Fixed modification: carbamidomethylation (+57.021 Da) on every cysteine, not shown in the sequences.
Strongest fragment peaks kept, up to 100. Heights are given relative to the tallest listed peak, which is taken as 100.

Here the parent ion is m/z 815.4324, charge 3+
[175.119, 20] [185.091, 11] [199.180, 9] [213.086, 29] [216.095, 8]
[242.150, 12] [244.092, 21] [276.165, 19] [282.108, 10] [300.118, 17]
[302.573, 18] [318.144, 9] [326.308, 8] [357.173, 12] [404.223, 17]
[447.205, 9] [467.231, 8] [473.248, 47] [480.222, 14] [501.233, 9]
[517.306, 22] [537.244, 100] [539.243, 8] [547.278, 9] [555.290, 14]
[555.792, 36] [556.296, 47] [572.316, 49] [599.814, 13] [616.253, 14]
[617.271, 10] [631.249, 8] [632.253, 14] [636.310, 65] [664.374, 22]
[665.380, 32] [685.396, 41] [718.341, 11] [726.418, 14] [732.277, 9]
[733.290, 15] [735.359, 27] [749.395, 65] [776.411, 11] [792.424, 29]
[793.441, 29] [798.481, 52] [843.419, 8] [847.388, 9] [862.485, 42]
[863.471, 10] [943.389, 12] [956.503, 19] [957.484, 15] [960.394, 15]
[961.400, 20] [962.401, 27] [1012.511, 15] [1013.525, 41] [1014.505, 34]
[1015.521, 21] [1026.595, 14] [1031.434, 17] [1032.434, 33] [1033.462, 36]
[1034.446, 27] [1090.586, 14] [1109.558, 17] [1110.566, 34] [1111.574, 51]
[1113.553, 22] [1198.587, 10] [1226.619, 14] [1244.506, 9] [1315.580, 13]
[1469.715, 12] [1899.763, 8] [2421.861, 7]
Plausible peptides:
#1 ALKDANLQSGDIQDIILVGGM(+15.99)TR, confident
Calculated monoisotopic mass: 2443.2741 Da
Mass error: +0.5 ppm
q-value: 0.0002
Protein: Iron-sulfur cluster biogenesis chaperone, mitochondrial (ASPBRDRAFT_43214, A0A1L9UJH7)
Protein positions: 360-382
Identified fragments: 175.119 [y1]; 276.165 [y2]; 357.173 [int DIQ]; 473.248 [y5-CH4SO]; 480.222 [y4]; 537.244 [y5]; 572.316 [y6-CH4SO]; 636.310 [y6]; 685.396 [y7-CH4SO]; 726.418 [b7]; 735.359 [b14++]; 749.395 [y7]; 798.481 [y8-CH4SO]; 862.485 [y8]; 1026.595 [y10-CH4SO]; 1090.586 [y10]; 1113.553 [b11]; 1226.619 [b12]; 1469.715 [b14]

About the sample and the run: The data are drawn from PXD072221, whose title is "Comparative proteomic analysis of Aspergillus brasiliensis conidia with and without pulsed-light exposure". Species sampled: Aspergillus brasiliensis CBS 101740. Proteins briefly migrated in SDS-PAGE, excised as a single band, cysteines alkylated, trypsin digested; label-free LC-MS/MS on a Q Exactive HF. Conditions of this sample: strain: CBS 101740; material: conidia; treatment: pulsed light; dose: 1.24 J/cm2. Digestion of the proteins employed trypsin. MS used: Q Exactive HF.